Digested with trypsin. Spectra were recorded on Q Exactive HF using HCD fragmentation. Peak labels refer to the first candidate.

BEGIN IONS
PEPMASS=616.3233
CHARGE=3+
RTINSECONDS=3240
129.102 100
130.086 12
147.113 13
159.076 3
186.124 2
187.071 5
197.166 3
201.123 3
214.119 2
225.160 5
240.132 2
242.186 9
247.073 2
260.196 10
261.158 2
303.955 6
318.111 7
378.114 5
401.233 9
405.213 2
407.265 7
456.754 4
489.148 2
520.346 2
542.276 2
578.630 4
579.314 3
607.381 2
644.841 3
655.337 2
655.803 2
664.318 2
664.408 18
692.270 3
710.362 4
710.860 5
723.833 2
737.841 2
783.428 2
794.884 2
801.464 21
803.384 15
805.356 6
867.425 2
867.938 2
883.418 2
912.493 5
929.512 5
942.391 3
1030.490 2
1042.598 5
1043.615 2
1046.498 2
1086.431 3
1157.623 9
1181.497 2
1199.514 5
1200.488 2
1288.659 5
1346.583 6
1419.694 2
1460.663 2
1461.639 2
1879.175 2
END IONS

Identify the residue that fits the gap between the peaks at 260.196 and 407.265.
The distance between the peaks is 147.069, which fits the residue mass of phenylalanine (F), 147.068.

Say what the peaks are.
147.113 [y1] | 260.196 [y2] | 407.265 [y3] | 520.346 [y4] | 607.381 [y5] | 664.408 [y6] | 801.464 [y7] | 401.233 [y7^2] | 929.512 [y8] | 1042.598 [y9] | 1157.623 [y10] | 579.314 [y10^2] | 1288.659 [y11] | 644.841 [y11^2] | 1419.694 [y12] | 710.362 [y12^2] | 803.384 [y14^2] | 867.425 [y15^2] | 578.630 [y15^3] | 242.186 [b2] | 805.356 [b7] | 1046.498 [b9] | 664.318 [b12^2] | 129.102 [y1-H2O] | 130.086 [y1-NH3] | 912.493 [y8-NH3] | 456.754 [y8-NH3^2] | 794.884 [y14-NH3^2] | 225.160 [b2-NH3] | 655.803 [b12-NH3^2] | 159.076 [int GE-CO] | 186.124 [int KG] | 187.071 [int GE] | 201.123 [int SL] | 247.073 [int MD] | 261.158 [int LF] | 318.111 [int GEM] | 378.114 [int MMD] | 405.213 [int GSLF] | 710.860 [y12^2+i]

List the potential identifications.
LKGEMMDLQHGSLFLK (99%)